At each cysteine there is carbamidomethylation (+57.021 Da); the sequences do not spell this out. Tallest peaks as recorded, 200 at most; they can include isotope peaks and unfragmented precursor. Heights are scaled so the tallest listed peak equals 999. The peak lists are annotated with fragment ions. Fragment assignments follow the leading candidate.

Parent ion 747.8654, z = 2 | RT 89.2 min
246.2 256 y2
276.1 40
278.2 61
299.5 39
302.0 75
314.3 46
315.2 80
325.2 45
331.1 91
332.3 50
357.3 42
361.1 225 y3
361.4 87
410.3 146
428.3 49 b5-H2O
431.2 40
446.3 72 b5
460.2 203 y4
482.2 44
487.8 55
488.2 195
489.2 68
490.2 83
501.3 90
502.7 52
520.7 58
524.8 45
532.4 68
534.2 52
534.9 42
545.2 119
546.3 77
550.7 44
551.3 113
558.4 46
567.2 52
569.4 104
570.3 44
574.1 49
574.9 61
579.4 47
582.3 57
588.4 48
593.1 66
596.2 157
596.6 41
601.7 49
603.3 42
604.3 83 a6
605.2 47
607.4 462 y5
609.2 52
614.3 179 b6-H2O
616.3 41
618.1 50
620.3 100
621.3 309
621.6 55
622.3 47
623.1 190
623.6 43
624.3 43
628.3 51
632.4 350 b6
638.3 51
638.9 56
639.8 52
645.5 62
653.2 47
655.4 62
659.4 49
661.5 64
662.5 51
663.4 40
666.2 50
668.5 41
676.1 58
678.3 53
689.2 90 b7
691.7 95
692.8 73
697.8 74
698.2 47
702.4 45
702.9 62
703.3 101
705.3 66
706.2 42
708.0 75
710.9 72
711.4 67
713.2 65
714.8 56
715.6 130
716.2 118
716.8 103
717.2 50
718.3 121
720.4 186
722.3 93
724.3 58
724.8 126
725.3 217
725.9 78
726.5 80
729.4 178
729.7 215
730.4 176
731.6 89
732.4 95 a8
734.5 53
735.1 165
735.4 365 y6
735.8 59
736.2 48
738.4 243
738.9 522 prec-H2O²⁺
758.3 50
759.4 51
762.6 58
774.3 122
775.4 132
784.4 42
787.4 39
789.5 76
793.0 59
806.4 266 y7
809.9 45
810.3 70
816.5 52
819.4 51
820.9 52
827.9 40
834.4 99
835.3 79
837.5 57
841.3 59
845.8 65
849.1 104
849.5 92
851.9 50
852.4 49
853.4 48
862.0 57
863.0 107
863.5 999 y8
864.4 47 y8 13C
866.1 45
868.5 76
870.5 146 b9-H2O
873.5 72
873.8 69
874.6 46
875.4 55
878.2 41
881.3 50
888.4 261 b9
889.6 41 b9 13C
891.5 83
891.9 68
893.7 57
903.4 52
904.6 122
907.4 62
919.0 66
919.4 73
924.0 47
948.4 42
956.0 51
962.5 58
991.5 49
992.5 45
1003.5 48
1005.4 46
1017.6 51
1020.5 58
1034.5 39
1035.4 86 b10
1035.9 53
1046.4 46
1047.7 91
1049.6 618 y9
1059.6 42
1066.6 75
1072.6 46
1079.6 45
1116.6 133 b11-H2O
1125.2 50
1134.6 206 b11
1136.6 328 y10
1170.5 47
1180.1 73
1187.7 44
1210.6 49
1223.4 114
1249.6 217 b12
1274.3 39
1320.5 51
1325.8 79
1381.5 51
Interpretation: LSASSWGAQFVDAR [confident]
Calculated monoisotopic mass: 1493.7263 Da; Bond coverage: 9 of 13; Organism: Prymnesium parvum; Precursor neutral mass: 1493.716 Da; Order not shown by the fragments: L1-S4, A13-R14

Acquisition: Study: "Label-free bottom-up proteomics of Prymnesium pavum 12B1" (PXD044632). The material is from Prymnesium parvum. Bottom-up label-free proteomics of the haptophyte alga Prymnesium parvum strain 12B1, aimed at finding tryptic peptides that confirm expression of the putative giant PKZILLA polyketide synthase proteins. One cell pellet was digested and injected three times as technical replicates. The proteins had been digested by trypsin. Recorded with CID fragmentation (instrument: Orbitrap Fusion). Expect fragment mass errors of up to 0.5 m/z.